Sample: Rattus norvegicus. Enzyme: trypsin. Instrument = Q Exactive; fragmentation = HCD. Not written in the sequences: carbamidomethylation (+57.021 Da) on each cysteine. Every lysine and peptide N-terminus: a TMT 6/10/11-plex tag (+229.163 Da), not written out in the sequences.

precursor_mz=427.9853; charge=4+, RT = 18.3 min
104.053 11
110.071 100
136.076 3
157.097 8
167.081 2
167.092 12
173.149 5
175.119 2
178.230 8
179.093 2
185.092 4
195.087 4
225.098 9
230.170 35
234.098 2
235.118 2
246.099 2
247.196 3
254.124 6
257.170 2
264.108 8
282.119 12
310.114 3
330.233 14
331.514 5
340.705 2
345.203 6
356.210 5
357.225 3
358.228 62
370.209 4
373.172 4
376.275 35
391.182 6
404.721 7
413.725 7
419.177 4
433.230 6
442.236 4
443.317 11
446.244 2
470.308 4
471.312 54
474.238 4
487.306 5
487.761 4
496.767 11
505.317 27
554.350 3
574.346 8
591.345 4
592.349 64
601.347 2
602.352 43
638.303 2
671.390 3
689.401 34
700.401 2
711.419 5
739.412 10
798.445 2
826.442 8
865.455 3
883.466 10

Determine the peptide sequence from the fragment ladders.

The 4+ precursor at m/z 427.9853 corresponds to a neutral mass of 1707.912 Da.

y ions read from the C-terminal end; the starting point is water plus a proton (19.018):
y1 376.275: +357.257 = K(+229.16)
y2 505.317: +129.042 = E
y3 592.349: +87.032 = S
y4 689.401: +97.052 = P
MH+ - last y ion: 1019.52 = an unassigned stretch

b ladder from the N-terminus, baseline proton = 1.007:
b1 358.228: +357.221 = Q with the terminal +229.16
b2 471.312: +113.084 = L/I
b3 602.352: +131.040 = M
b4 739.412: +137.060 = H
b5 826.442: +87.030 = S
b6 883.466: +57.024 = G

Given the precursor mass, the b ion at 883.466 and the y ion at 689.401 break bonds that are 137.06 apart: H

The matched sequence, QLMHSGHPSEK, has a theoretical mass of 1707.913 Da. The masses do not tell L from I, so that choice is not read from the ladders.

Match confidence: confident
Identified fragments: 110.071 (imm. H), 592.349 (y3), 358.228 (b1), 471.312 (b2), 602.352 (b3), 376.275 (y1), 230.170 (tag ion), 689.401 (y4), 505.317 (y2), 330.233 (a1), 282.119 (int. HSG), 167.092 (int. GH-CO), 443.317 (a2), 104.053 (imm. M), 739.412 (b4), 883.466 (b6), 225.098 (int. HS), 157.097 (int. PS-CO), 264.108 (int. HSG-H2O), 826.442 (b5), 413.725 (b5++), 404.721 (b5-H2O++), 345.203 (y4++), 433.230 (b6-H2O++), 711.419 (a4), 487.306 (y2-H2O), 442.236 (b6++), 419.177 (int. HSGH), 370.209 (b4++), 185.092 (int. PS), 195.087 (int. GH), 671.390 (y4-H2O), 865.455 (b6-H2O), 167.081 (int. PS-H2O), 235.118 (int. HP), 798.445 (a5)